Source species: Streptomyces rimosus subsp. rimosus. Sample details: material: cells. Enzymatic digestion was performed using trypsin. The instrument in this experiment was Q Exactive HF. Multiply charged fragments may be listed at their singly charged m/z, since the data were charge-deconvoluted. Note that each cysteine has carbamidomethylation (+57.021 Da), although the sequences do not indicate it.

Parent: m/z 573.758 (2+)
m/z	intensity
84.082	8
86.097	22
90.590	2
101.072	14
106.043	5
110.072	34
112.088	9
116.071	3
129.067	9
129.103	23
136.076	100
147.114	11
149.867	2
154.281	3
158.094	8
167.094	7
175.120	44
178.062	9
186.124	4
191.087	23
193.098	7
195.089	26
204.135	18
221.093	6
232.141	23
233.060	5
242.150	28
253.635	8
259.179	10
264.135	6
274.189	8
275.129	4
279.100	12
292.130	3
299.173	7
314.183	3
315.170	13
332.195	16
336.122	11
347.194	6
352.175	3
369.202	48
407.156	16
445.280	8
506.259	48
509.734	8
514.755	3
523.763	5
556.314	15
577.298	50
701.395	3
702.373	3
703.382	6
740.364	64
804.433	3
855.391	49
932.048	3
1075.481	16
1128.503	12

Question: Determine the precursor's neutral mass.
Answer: Take the m/z, subtract 1.00728, multiply what remains by 2, and you get 1145.501 Da.

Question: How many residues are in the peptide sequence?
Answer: 10 residues in total.

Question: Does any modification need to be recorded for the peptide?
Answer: The answer is no.

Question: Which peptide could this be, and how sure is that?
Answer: AGYDYAHHGR
Assignment confidence: 0.99
Other contenders: none

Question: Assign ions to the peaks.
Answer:
101.072  a2
110.072  imm(H)
112.088  imm(R-NH3)
129.067  b2
136.076  imm(Y)
158.094  y1-NH3
167.094  int HG-CO
175.120  y1
193.098  int GY-CO
195.089  int HG
221.093  int GY
232.141  y2
264.135  a3
275.129  int HH
279.100  int YD
292.130  b3
336.122  int GYD
352.175  y3-NH3
369.202  y3
407.156  b4
506.259  y4
509.734  y8²⁺
577.298  y5
740.364  y6
855.391  y7
1075.481  y9

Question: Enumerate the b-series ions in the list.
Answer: b2, b3 and b4.

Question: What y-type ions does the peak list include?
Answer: y1, y2, y3, y4, y5, y6, y7, y8 and y9.

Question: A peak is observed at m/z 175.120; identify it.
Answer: At m/z 175.120: y1, corresponding to the last residue (R), charge 1+.